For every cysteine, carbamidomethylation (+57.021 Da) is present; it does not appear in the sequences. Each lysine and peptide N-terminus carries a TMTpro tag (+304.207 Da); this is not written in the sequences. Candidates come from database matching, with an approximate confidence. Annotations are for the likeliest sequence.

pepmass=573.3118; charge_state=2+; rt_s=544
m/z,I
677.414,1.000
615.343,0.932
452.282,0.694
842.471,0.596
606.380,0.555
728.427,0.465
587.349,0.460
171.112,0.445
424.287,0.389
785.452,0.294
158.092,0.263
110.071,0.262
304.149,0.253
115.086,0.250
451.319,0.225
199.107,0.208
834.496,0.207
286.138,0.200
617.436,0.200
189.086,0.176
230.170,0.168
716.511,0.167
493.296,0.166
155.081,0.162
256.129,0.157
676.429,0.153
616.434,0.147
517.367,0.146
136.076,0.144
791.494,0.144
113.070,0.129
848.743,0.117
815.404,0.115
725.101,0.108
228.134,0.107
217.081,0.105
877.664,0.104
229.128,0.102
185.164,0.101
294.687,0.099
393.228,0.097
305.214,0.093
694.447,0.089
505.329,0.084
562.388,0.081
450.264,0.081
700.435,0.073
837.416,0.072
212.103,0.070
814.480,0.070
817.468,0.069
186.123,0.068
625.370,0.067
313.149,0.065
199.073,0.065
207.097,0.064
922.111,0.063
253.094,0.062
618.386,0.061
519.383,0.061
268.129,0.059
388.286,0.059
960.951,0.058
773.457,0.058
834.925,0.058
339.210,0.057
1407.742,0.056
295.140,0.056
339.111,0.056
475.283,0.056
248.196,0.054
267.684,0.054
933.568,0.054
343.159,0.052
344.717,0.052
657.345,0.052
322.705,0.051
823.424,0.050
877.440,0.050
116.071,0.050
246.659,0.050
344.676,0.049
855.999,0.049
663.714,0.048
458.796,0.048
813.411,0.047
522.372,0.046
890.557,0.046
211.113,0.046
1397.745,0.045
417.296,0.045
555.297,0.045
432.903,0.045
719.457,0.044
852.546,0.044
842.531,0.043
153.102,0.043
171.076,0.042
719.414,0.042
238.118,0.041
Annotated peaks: 615.34 = b2; 452.28 = b1; 842.47 = b5; 728.43 = b3; 587.35 = a2; 424.29 = a1; 785.45 = b4; 304.15 = y3; 286.14 = y3-H2O; 189.09 = y2-H2O; 256.13 = GPT internal; 136.08 = imm(Y); 228.13 = LGG internal; 305.21 = intact tag; 700.44 = a3; 212.10 = GGP internal; 814.48 = a5; 313.15 = GGPT internal; 207.10 = y2; 343.16 = y4-H2O; 238.12 = GPT-H2O internal
Call: FYLGGPTS
Confidence in the match: 99%
Modified residues: only the fixed ones | Monoisotopic mass: 1144.6089 Da | Precursor error: +0.1 ppm | Cleavages seen: 6 of 7 | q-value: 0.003 | Observed mass: 1144.609 Da

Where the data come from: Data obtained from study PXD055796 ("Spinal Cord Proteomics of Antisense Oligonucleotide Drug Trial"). The material is from Homo sapiens. Sample details: run type: fraction series; material: spinal cord tissue; extract: high-pH reversed-phase peptide fraction; fraction: 06. The proteins had been digested by trypsin. Acquisition details: instrument Orbitrap Astral, fragmentation HCD.